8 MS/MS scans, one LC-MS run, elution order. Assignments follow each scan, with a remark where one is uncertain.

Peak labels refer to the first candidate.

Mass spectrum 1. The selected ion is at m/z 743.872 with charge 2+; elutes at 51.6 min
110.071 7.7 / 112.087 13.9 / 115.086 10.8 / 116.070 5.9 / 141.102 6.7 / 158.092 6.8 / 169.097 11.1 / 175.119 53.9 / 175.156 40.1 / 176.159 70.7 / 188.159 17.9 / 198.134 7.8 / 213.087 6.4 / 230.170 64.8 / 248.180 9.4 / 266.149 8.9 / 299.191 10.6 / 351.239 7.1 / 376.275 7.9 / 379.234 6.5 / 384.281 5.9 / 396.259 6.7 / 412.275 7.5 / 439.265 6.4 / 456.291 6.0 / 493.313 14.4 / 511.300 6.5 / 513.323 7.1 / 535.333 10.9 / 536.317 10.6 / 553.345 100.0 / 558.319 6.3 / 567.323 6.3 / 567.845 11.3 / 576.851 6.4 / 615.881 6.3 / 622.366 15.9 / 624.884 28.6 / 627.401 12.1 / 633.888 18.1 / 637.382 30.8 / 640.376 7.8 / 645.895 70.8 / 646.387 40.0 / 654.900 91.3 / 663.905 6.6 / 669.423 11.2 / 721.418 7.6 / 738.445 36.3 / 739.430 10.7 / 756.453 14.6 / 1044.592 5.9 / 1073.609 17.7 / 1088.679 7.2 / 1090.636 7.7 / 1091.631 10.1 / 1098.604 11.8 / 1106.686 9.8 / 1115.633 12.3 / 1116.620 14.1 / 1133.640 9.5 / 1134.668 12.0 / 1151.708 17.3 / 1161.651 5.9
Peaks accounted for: R-17 immonium at 112.087, y1-17 at 158.092, y1 at 175.119, intact tag at 230.170, b2-98 at 412.275, y4-17 at 439.265, y4 at 456.291, b3-98 at 513.323, y5-17 at 536.317, y5 at 553.345, y6-98 at 622.366, b4-98 at 669.423
Match: [+229.1629]-S[+79.9663]LTRS[+79.9663]PPAIR (confidence 85%); [+229.1629]-SLT[+79.9663]RS[+79.9663]PPAIR (confidence 15%)
Formula: C55[13C]4H106N17[15N]O22P2
Monoisotopic mass: 1485.7309 Da

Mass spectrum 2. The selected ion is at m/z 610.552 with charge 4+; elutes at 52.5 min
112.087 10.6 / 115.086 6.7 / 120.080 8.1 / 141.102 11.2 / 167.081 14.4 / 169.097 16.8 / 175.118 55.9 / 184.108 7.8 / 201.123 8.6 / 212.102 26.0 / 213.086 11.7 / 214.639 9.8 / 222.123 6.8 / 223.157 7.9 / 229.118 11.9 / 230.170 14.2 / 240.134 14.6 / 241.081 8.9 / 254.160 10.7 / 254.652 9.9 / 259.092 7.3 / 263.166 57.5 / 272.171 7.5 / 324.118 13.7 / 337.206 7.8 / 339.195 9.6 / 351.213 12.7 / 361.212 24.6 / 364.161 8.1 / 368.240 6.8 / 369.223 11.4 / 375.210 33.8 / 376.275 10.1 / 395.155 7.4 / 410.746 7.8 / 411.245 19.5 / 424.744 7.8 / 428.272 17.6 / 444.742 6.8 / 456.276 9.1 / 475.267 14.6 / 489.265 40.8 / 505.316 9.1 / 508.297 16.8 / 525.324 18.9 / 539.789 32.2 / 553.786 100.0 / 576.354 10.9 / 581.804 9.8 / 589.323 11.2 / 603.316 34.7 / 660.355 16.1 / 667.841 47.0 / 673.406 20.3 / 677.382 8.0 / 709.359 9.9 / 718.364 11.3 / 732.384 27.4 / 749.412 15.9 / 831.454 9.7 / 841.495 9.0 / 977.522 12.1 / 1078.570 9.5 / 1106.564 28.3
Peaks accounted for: R-17 immonium at 112.087, F immonium at 120.080, y1 at 175.118, int PN-28 at 184.108, int EV-28 at 201.123, int PN at 212.102, y3^2+ at 214.639, int EV at 229.118, intact tag at 230.170, int EE-18 at 241.081, int PR at 254.160, y4-17^2+ at 254.652, int EE at 259.092, y4^2+ at 263.166, int PPR at 351.213, b4^2+ at 375.210, y3-17 at 411.245, b5^2+ at 424.744, y3 at 428.272, b2-17 at 456.276, b6^2+ at 489.265, y4-17 at 508.297, y4 at 525.324, b7^2+ at 553.786, b8^2+ at 603.316, b9^2+ at 667.841, b10-18^2+ at 709.359, b10^2+ at 718.364, b4-17 at 732.384, b4 at 749.412, b5-17 at 831.454, b6 at 977.522, a7 at 1078.570, b7 at 1106.564
Match: [+229.1629]-RSFEVEEVETPNST[+79.9663]PPRR (confidence 85%); [+229.1629]-RSFEVEEVETPNS[+79.9663]TPPRR (confidence 10%); [+229.1629]-RSFEVEEVET[+79.9663]PNSTPPRR (confidence 5%)
Formula: C98[13C]4H165N29[15N]O37P
Monoisotopic mass: 2438.1794 Da

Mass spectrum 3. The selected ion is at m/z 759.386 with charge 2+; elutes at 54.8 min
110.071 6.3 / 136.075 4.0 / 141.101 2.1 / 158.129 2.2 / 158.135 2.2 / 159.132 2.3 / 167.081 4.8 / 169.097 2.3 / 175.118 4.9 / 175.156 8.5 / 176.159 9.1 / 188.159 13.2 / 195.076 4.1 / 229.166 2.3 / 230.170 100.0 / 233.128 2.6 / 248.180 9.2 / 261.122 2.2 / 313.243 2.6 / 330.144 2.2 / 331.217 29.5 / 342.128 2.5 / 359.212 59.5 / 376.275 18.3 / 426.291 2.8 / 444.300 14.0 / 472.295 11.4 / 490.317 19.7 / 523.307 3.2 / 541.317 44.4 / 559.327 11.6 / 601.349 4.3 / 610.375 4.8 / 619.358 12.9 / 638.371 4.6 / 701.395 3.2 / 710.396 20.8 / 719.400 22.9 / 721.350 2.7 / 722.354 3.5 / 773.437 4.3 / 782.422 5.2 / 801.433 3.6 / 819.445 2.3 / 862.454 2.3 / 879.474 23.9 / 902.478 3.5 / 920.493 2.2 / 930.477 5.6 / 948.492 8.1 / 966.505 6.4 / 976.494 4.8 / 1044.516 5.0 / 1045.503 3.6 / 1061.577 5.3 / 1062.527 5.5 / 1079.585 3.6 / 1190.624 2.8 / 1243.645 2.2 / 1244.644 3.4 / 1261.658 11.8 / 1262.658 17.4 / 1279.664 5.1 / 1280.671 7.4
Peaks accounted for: Y immonium at 136.075, intact tag at 230.170, int PY-28 at 233.128, int PY at 261.122, a1 at 331.217, b1 at 359.212, y1 at 376.275, a2 at 444.300, b2 at 472.295, y2 at 490.317, b3-98 at 541.317, y3-18 at 601.349, y3 at 619.358, b4-98 at 638.371, parent-98^2+ at 710.396, y4 at 782.422, b5-98 at 801.433, y5-17 at 862.454, y5 at 879.474, b6-98 at 930.477, y6-98 at 948.492, b7-98 at 1044.516, y7-98 at 1061.577
Match: [+229.1629]-EIS[+79.9663]PYENK[+229.1629] (confidence 99%)
Formula: C59[13C]8H107N12[15N]2O23P
Monoisotopic mass: 1516.7580 Da

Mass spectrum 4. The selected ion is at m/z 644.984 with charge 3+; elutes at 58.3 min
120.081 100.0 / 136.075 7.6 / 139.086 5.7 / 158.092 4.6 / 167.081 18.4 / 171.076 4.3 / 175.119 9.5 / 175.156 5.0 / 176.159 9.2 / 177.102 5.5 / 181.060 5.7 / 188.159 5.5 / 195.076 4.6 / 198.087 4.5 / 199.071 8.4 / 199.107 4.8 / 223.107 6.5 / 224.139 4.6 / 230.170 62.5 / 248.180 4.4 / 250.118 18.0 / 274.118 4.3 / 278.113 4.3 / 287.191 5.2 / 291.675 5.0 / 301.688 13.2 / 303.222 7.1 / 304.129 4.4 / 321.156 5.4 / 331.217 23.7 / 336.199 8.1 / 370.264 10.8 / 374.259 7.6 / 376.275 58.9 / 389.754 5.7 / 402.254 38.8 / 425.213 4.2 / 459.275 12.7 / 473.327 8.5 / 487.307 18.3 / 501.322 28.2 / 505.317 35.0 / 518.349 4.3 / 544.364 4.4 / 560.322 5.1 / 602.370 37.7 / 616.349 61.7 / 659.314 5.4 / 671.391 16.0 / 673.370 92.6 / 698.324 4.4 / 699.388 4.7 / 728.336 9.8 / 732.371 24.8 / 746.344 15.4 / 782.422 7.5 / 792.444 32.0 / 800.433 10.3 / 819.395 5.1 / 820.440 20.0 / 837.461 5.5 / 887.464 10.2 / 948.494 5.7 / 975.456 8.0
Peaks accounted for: F immonium at 120.081, intact tag at 230.170, y3^2+ at 301.688, a1 at 303.222, b1 at 331.217, y4-98^2+ at 336.199, a2 at 374.259, y1 at 376.275, b2 at 402.254, a3 at 473.327, y2-18 at 487.307, b3 at 501.322, y2 at 505.317, y3 at 602.370, b4 at 616.349, y4-98 at 671.391, b5 at 673.370, a6 at 792.444, y5-98 at 800.433, b6 at 820.440, y6-98 at 887.464, b7 at 948.494
Match: [+229.1629]-TAVDGFQSES[+79.9663]PEK[+229.1629] (confidence 98%)
Formula: C75[13C]8H132N17[15N]2O31P
Monoisotopic mass: 1931.9283 Da

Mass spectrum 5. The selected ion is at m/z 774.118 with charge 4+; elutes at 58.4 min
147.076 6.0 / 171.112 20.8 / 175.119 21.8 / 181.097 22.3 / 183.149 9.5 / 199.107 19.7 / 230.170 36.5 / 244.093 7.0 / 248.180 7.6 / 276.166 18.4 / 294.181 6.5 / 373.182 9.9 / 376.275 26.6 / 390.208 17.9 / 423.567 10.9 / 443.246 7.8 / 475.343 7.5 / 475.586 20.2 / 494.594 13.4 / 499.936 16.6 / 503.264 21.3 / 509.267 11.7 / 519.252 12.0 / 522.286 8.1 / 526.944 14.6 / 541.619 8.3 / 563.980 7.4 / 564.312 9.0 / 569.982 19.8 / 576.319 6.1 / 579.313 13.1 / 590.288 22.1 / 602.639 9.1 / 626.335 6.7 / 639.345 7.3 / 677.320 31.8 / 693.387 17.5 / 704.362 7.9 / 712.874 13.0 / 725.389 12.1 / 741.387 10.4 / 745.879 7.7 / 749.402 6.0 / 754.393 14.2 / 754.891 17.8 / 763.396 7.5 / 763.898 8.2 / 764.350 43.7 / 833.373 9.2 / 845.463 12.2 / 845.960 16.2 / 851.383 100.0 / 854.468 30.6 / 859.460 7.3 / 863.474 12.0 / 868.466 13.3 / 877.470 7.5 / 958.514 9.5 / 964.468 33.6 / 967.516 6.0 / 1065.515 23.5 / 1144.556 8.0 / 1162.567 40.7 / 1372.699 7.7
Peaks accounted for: int PT-28 at 171.112, y1 at 175.119, int PT-18 at 181.097, int PT at 199.107, intact tag at 230.170, int EN at 244.093, y2 at 276.166, y3-17 at 373.182, y3 at 390.208, y4 at 519.252, b7^2+ at 522.286, y5 at 590.288, y6 at 677.320, y7 at 764.350, y8-18 at 833.373, y8 at 851.383, y9 at 964.468, y10 at 1065.515, y11-18 at 1144.556, y11 at 1162.567, y13 at 1372.699
Match: [+229.1629]-LREQGTESRSS[+79.9663]T[+79.9663]PLPTISSSAENTR (confidence 25%); [+229.1629]-LREQGTESRS[+79.9663]ST[+79.9663]PLPTISSSAENTR (confidence 25%); [+229.1629]-LREQGTES[+79.9663]RSST[+79.9663]PLPTISSSAENTR (confidence 20%); [+229.1629]-LREQGTESRS[+79.9663]S[+79.9663]TPLPTISSSAENTR (confidence 5%); other (confidence 25%)

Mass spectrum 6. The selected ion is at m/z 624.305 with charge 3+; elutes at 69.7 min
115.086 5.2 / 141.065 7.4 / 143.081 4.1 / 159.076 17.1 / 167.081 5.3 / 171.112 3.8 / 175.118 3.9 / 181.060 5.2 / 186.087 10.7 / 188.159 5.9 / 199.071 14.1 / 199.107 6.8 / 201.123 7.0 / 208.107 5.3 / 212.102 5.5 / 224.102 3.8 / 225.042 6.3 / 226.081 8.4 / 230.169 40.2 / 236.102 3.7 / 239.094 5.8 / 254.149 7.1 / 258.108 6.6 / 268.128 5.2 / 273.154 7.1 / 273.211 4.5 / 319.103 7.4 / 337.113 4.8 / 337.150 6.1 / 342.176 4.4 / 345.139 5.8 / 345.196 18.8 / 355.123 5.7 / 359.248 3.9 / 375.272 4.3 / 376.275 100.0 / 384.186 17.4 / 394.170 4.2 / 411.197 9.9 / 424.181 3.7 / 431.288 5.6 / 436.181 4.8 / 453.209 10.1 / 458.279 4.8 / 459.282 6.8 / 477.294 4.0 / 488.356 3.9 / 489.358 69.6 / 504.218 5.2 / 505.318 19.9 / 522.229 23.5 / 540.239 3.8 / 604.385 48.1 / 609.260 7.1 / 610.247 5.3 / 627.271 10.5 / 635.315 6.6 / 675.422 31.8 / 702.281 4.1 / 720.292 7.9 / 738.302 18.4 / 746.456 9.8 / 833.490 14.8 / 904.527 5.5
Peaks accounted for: int AA-28 at 115.086, int TG-18 at 141.065, int AA at 143.081, int TG at 159.076, int PT-28 at 171.112, int GQ at 186.087, b2-18 at 199.071, int PT at 199.107, intact tag at 230.169, int AAD at 258.108, int SAAD at 345.139, y1-17 at 359.248, y1 at 376.275, int PTGQ at 384.186, y2 at 489.358, y3 at 604.385, y4 at 675.422, y5 at 746.456, y6 at 833.490, y7 at 904.527
Match: [+42.0106]-SSSS[+79.9663]PTGQIASAADIK[+229.1629] (confidence 50%); [+42.0106]-SS[+79.9663]SSPTGQIASAADIK[+229.1629] (confidence 15%); [+42.0106]-SSSSPT[+79.9663]GQIASAADIK[+229.1629] (confidence 10%); [+42.0106]-S[+79.9663]SSSPTGQIASAADIK[+229.1629] (confidence 5%); other (confidence 20%)

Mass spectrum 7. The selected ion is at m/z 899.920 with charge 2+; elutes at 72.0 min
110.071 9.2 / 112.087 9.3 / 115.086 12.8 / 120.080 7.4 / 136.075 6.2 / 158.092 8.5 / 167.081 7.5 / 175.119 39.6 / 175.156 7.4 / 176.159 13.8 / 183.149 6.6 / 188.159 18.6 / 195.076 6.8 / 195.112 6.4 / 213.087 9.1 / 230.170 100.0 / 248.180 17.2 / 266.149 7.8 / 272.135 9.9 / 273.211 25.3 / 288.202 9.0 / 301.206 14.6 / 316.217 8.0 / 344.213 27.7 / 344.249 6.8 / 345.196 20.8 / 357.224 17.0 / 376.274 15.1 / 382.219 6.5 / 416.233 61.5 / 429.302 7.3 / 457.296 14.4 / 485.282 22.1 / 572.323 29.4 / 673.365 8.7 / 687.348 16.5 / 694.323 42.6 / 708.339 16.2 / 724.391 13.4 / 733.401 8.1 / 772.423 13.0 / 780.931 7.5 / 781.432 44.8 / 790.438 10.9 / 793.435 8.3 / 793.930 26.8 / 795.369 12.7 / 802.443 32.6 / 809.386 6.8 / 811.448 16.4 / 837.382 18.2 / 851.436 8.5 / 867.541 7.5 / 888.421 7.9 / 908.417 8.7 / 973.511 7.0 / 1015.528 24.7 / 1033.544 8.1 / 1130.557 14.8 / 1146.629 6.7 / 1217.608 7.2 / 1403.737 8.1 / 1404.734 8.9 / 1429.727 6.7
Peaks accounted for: R-17 immonium at 112.087, Y immonium at 136.075, y1-17 at 158.092, y1 at 175.119, intact tag at 230.170, a1 at 273.211, y2 at 288.202, b1 at 301.206, y3-98 at 357.224, b2 at 416.233, b4 at 694.323, y5 at 724.391, b5 at 795.369
Match: [+229.1629]-ADYDTLS[+79.9663]LRS[+79.9663]LR (confidence 90%); [+229.1629]-ADYDT[+79.9663]LSLRS[+79.9663]LR (confidence 5%)
Formula: C68[13C]4H122N19[15N]O29P2
Monoisotopic mass: 1797.8266 Da

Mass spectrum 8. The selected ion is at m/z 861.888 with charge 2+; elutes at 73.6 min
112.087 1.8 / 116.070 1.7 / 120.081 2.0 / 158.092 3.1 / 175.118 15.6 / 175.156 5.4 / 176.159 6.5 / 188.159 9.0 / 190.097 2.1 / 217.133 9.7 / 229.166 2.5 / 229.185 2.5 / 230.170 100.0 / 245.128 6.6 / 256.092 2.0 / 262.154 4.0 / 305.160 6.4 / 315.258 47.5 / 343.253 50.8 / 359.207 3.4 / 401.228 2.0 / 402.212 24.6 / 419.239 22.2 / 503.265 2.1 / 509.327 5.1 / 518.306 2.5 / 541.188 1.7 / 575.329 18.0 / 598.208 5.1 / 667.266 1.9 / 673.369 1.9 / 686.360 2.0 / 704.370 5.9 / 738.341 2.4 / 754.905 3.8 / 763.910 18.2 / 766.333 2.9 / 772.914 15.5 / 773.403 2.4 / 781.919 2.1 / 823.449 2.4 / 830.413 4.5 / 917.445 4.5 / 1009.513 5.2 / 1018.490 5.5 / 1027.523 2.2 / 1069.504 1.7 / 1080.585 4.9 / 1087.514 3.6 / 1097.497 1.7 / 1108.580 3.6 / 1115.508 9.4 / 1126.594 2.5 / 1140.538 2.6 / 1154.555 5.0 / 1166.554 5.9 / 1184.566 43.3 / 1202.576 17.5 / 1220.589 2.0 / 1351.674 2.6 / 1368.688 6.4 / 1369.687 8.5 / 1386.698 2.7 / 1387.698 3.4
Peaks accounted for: R-17 immonium at 112.087, F immonium at 120.081, y1-17 at 158.092, y1 at 175.118, intact tag at 230.170, y2-17 at 305.160, a1 at 315.258, b1 at 343.253, y3-18 at 401.228, y3-17 at 402.212, y3 at 419.239, b3-98 at 509.327, y4 at 518.306, y5 at 575.329, y6-18 at 686.360, y6 at 704.370, y8-98 at 830.413, y9-98 at 917.445, y10-98 at 1018.490
Match: [+229.1629]-LPS[+79.9663]TSGS[+79.9663]EGVPFR (confidence 90%); [+229.1629]-LPS[+79.9663]TS[+79.9663]GSEGVPFR (confidence 5%)
Formula: C66[13C]4H114N17[15N]O28P2
Monoisotopic mass: 1721.7630 Da

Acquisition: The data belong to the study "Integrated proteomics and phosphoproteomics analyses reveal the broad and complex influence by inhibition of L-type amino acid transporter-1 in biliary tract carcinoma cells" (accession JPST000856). Sample species: Homo sapiens. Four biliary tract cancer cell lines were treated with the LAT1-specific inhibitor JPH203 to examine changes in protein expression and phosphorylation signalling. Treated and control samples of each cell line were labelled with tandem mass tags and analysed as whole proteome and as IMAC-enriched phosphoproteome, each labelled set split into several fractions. Experimental condition: strain: KKU-213; material: biliary tract cancer cells; extract: IMAC phosphopeptide enrichment. Protease for the digest: trypsin. For these measurements the instrument was Q Exactive.